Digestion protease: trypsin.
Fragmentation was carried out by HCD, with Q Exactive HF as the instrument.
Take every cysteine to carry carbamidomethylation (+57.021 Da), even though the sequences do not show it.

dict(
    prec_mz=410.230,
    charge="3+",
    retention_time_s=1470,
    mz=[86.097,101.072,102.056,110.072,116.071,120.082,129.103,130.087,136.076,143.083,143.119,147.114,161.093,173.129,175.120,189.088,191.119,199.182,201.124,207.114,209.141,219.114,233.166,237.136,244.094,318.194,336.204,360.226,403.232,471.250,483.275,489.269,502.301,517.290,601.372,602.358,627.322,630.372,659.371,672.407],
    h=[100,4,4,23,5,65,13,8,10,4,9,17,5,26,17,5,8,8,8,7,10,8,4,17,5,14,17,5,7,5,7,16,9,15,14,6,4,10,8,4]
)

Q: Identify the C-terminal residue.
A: Lysine, written K.

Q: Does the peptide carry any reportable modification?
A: No reportable modification.

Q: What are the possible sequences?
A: HVVFSGLENVK
Match confidence: 0.99

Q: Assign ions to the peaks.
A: 86.10: imm L/I | 120.08: imm F | 110.07: imm H | 336.20: b3 | 147.11: y1 | 237.14: b2 | 489.27: y4 | 318.19: b3-H2O | 129.10: y1-H2O | 209.14: a2 | 130.09: y1-NH3 | 659.37: y6 | 483.28: b4 | 602.36: y5 | 244.09: internal EN | 360.23: y3 | 627.32: b6 | 102.06: imm E